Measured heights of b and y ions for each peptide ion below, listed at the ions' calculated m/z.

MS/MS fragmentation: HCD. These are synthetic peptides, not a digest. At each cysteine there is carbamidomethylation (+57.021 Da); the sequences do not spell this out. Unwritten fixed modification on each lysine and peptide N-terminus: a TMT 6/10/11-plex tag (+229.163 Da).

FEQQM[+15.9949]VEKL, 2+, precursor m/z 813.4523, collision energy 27
377.239 370 b1
489.360 470 y2
506.281 470 b2
618.402 240 y3
634.340 250 b3
717.471 190 y4
747.905 999 b8^2
762.398 220 b4
864.506 120 y5
909.434 80 b5
992.565 100 y6
1008.502 100 b6
1120.623 170 y7
1137.545 180 b7
1249.666 130 y8

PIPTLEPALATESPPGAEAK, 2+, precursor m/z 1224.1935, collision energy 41
327.223 120 b1
376.276 310 y1
440.307 999 b2
447.313 320 y2
537.360 20 b3
576.355 120 y3
638.407 240 b4
647.393 70 y4
704.414 110 y5
751.492 190 b5
801.467 250 y6
880.534 320 b6
898.520 579 y7
977.587 20 b7
985.552 120 y8
1048.624 60 b8
1114.594 20 y9
1161.708 30 b9
1215.642 30 y10
1232.745 20 b10
1286.679 30 y11

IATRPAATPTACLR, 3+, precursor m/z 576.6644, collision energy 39
175.119 929 y1
288.203 470 y2
336.224 509 b4^2
343.254 340 b1
359.189 260 y6^2
414.291 380 b2
420.269 60 b6^2
448.234 50 y3
455.787 80 b7^2
506.311 320 b8^2
519.271 150 y4
529.277 40 y10^2
554.837 20 b9^2
605.361 539 b10^2
607.327 30 y11^2
620.318 220 y5
640.880 470 b11^2
657.851 50 y12^2
693.370 290 y13^2
717.371 999 y6
720.895 390 b12^2
777.437 100 b13^2
818.419 240 y7
889.456 200 y8
960.493 60 y9
1057.546 470 y10

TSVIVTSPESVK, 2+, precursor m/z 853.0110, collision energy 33
331.218 300 b1
376.276 719 y1
418.250 420 b2
475.344 150 y2
517.318 889 b3
562.376 400 y3
630.402 989 b4
691.419 40 y4
729.471 849 b5
788.472 999 y5
830.518 470 b6
875.504 569 y6
917.551 400 b7
976.551 799 y7
1075.620 619 y8
1143.646 110 b9
1188.704 490 y9
1230.678 80 b10
1287.772 120 y10
1329.746 80 b11
1374.804 200 y11

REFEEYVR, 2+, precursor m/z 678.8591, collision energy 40
175.119 999 y1
274.187 60 y2
386.271 140 b1
396.216 110 b4^2
437.251 260 y3
460.737 420 b5^2
515.314 40 b2
542.269 180 b6^2
566.293 210 y4
662.382 40 b3
695.336 50 y5
791.425 170 b4
842.404 170 y6
920.468 390 b5
971.447 210 y7
1083.531 180 b6

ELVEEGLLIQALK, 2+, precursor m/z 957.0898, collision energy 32
359.213 759 b1
376.276 999 y1
472.297 759 b2
489.360 529 y2
560.397 619 y3
571.365 819 b3
688.456 899 y4
700.408 629 b4
801.540 629 y5
829.450 699 b5
886.472 460 b6
914.624 559 y6
999.556 949 b7
1027.708 160 y7
1084.729 659 y8
1112.640 909 b8
1213.772 410 y9
1225.724 649 b9
1342.814 599 y10
1353.783 290 b10
1424.820 240 b11
1441.883 330 y11
1537.904 220 b12
1554.967 260 y12

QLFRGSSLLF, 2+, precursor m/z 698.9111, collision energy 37
166.086 210 y1
279.170 230 y2
358.229 330 b1
416.256 40 b5^2
459.772 70 b6^2
471.313 240 b2
503.288 559 b7^2
559.830 979 b8^2
616.372 999 b9^2
618.381 250 b3
774.482 60 b4
779.441 90 y7
918.536 50 b6
926.509 190 y8
1005.568 200 b7
1039.594 410 y9
1118.652 340 b8
1231.736 70 b9